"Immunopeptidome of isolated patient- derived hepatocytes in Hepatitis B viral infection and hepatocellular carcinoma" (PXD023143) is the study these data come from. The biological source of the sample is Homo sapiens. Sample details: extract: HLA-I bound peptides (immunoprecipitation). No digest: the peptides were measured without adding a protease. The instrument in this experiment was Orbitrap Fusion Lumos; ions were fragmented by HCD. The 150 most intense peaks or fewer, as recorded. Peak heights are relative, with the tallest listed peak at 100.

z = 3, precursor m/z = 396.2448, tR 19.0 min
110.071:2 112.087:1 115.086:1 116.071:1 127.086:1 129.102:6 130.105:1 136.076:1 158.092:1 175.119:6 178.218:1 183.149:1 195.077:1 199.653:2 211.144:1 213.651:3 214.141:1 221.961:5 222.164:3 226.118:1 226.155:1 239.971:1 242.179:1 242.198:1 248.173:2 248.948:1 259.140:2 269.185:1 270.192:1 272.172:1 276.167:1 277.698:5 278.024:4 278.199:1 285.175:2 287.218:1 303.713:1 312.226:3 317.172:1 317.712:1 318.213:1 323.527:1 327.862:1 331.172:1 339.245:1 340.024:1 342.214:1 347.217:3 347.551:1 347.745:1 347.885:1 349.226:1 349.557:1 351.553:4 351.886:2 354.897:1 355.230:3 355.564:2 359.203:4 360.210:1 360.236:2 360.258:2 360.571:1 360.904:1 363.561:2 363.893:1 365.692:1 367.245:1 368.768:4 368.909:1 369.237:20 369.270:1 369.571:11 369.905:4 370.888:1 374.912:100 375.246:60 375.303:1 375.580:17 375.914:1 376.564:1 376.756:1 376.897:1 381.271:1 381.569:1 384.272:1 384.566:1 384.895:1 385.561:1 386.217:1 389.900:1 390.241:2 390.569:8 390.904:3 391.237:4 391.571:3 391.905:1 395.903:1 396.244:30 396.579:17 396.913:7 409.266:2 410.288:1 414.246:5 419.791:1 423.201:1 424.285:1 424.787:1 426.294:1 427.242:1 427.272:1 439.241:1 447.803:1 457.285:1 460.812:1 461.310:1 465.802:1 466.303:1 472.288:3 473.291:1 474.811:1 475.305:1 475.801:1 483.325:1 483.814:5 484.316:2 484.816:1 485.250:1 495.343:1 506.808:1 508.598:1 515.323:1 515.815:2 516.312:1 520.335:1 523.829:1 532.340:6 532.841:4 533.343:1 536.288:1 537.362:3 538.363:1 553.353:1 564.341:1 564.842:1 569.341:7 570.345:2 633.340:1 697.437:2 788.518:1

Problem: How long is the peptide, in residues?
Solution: 9 residues.

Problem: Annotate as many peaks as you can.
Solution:
175.119 y1 +R
276.167 y2 +T
423.201 y3 +M(+15.99)
536.288 y4 +L
633.340 y5 +P
317.172 y5²⁺
515.815 y8²⁺ +IRK
270.192 b2 +RI
426.294 b3 +R
213.651 b3²⁺
277.698 b4²⁺ +K
506.808 b8²⁺
158.092 y1-NH3
259.140 y2-NH3
359.203 y3-CH4SO
472.288 y4-CH4SO
569.341 y5-CH4SO
285.175 y5-CH4SO²⁺
697.437 y6-CH4SO
483.814 y8-CH4SO²⁺
127.086 b2-NH3²⁺
409.266 b3-NH3
537.362 b4-NH3
269.185 b4-NH3²⁺
317.712 b5-NH3²⁺
242.198 a2
374.912 prec-CH4SO³⁺
390.241 prec-H2O³⁺
390.569 prec-NH3³⁺
396.244 prec³⁺
112.087 Imm-R-NH3
278.199 b4²⁺ M+1
318.213 b5-NH3²⁺ M+1
360.210 y3-CH4SO M+1
375.246 prec-CH4SO³⁺ M+1
375.580 prec-CH4SO³⁺ M+2
375.914 prec-CH4SO³⁺ M+3
390.904 prec-NH3³⁺ M+1
391.237 prec-NH3³⁺ M+2
391.571 prec-NH3³⁺ M+3
396.579 prec³⁺ M+1
396.913 prec³⁺ M+2
473.291 y4-CH4SO M+1
484.316 y8-CH4SO²⁺ M+1
484.816 y8-CH4SO²⁺ M+2
516.312 y8²⁺ M+1
538.363 b4-NH3 M+1
570.345 y5-CH4SO M+1

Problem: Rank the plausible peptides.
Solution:
#1 RIRKPLM(+15.99)TR [very strong, 99%]

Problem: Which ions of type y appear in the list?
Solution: y1, y2, y3, y4, y5 and y8.

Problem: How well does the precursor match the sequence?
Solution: The calculated value is m/z 396.2449, and the resulting error is -0.2 ppm.

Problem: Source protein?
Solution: Flavin-containing monooxygenase 5 (FMO5, P49326), residues 494 to 502.

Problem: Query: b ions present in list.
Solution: b2, b3, b4 and b8.